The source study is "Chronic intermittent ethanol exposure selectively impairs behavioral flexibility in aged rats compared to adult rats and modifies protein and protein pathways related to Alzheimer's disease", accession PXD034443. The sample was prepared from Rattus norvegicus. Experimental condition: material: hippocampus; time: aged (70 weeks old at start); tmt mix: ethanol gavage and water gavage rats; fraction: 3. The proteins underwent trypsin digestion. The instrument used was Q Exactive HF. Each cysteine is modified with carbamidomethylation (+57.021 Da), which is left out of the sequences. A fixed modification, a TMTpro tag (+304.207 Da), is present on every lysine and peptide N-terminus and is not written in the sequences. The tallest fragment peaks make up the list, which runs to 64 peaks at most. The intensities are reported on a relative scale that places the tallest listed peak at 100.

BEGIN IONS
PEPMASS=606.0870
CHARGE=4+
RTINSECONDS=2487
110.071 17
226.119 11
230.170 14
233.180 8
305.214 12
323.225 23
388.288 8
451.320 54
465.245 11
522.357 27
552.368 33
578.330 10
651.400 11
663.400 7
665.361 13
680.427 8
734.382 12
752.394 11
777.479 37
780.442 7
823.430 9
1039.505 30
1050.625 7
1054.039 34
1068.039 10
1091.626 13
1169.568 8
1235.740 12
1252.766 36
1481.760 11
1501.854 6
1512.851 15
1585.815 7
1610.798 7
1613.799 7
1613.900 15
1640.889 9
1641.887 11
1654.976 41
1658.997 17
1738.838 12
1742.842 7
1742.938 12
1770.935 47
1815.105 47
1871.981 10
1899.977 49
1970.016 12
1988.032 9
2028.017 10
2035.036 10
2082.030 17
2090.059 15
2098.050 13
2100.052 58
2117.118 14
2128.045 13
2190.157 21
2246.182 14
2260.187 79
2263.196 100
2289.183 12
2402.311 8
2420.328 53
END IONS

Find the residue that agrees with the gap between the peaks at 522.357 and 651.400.
That is a gap of 129.043, so it matches glutamate (E) (residue mass 129.043).

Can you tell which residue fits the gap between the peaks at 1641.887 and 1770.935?
The gap comes to 129.048. The residue that fits is glutamate (E), residue mass 129.043.

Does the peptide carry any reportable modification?
None.

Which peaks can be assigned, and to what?
y1 +K: 451.320
y2 +A: 522.357
y3 +E: 651.400
y4 +E: 780.442
y7 +MEE: 1169.568
b5: 1252.766
b7 +ME: 1512.851
b8 +E: 1641.887
b9 +E: 1770.935
b10 +E: 1899.977
b5-NH3: 1235.740
a8: 1613.900
a9: 1742.938
a10: 1871.981
intact tag: 305.214

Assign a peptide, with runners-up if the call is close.
KFRPDMEEEEAK [99%]

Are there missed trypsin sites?
The enzyme failed to cut after K1, giving a count of 1.

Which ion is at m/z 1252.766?
You are looking at b5 at m/z 1252.766, which corresponds to the first 5 residues (KFRPD), charge 1+.